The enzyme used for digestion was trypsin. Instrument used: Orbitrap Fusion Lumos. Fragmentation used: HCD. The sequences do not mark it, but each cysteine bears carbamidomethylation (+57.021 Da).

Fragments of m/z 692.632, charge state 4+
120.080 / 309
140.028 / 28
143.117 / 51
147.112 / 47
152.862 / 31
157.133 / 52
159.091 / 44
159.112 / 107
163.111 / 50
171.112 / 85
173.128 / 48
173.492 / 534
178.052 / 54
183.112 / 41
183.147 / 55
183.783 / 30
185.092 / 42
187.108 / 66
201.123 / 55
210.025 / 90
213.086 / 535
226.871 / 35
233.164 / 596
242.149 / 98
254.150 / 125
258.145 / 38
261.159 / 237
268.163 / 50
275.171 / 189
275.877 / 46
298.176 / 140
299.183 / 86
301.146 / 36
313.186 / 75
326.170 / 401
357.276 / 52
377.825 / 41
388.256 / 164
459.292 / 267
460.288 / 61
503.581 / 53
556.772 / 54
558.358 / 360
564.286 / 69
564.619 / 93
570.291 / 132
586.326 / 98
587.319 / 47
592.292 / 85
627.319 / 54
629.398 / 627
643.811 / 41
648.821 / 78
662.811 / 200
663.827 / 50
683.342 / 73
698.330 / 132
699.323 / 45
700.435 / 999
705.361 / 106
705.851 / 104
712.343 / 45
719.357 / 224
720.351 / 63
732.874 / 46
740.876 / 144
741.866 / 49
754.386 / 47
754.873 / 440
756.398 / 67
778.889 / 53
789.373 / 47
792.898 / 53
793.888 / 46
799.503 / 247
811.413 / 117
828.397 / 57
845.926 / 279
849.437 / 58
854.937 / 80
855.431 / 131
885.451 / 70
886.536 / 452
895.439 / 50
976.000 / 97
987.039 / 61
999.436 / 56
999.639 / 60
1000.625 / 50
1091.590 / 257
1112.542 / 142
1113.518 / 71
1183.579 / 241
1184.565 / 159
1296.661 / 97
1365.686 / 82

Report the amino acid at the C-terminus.
Lysine, written K.

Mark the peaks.
147.112 -> y(1), 275.171 -> y(3), 388.256 -> y(4), 459.292 -> y(5), 558.358 -> y(6), 629.398 -> y(7), 700.435 -> y(8), 799.503 -> y(9), 886.536 -> y(10), 1091.590 -> y(23)++, 261.159 -> b(2), 586.326 -> b(5), 792.898 -> b(15)++, 849.437 -> b(16)++, 201.123 -> y(2)-NH3, 258.145 -> y(3)-NH3, 976.000 -> b(19)-H2O++, 233.164 -> a(2), 143.117 -> internal IG-CO, 159.112 -> internal SV-CO, 171.112 -> internal IG, 185.092 -> internal PD-CO, 187.108 -> internal SV, 213.086 -> internal PD, 242.149 -> internal GIA, 313.186 -> internal AAVA, 326.170 -> internal PDI, 120.080 -> imm F

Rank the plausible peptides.
  LFPDIPIGYSGHETGIAISVAAVALGAK	0.99

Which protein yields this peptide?
N-acetylneuraminate-9-phosphate synthase (Nans, Q99J77), residues 206 to 233.

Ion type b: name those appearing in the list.
b2, b5, b15 and b16.

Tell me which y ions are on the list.
y1, y3, y4, y5, y6, y7, y8, y9, y10 and y23.

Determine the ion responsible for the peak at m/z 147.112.
Ion y(1) is the peak at m/z 147.112: the last residue (K), charge 1+.